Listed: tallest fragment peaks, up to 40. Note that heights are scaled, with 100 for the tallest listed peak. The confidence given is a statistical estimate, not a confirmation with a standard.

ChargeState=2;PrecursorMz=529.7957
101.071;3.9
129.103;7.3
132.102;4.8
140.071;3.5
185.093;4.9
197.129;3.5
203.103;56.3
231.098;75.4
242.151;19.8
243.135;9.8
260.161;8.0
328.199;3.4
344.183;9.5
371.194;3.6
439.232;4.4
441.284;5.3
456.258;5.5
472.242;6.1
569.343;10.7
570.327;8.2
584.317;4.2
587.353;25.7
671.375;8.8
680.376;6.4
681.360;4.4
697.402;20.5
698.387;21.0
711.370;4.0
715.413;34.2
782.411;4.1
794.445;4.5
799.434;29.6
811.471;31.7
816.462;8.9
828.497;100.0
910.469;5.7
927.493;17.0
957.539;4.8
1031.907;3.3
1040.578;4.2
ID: TELQKAQQI (confidence 99%)
PTMs: none | Formula: C45H79N13O16 | Calculated monoisotopic mass: 1057.5768 Da | Intensity explained: 84% | Backbone bonds with an ion: 7 of 8 | From protein: Desmoplakin (DSP, P15924) | Location: 830-838 | Taxon: Homo sapiens | Residues the ladder does not order: K5-A6
Assignments: {"132.102": "y1+", "260.161": "y2+", "587.353": "y5+", "715.413": "y6+", "828.497": "y7+", "957.539": "y8+", "231.098": "b2+", "344.183": "b3+", "472.242": "b4+", "671.375": "b6+", "799.434": "b7+", "927.493": "b8+", "242.151": "y2-H2O+", "243.135": "y2-NH3+", "371.194": "y3-NH3+", "570.327": "y5-NH3+", "698.387": "y6-NH3+", "811.471": "y7-NH3+", "782.411": "b7-NH3+", "910.469": "b8-NH3+", "203.103": "a2+", "328.199": "internal-QKA", "441.284": "internal-LQKA", "456.258": "internal-QKAQ", "101.071": "immonium Q"}

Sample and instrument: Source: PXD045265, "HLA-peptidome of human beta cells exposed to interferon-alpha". Sample: Homo sapiens. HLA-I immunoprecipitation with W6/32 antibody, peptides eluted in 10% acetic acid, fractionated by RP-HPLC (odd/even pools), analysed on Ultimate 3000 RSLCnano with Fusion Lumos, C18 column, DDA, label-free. No digest: the peptides were measured without adding a protease.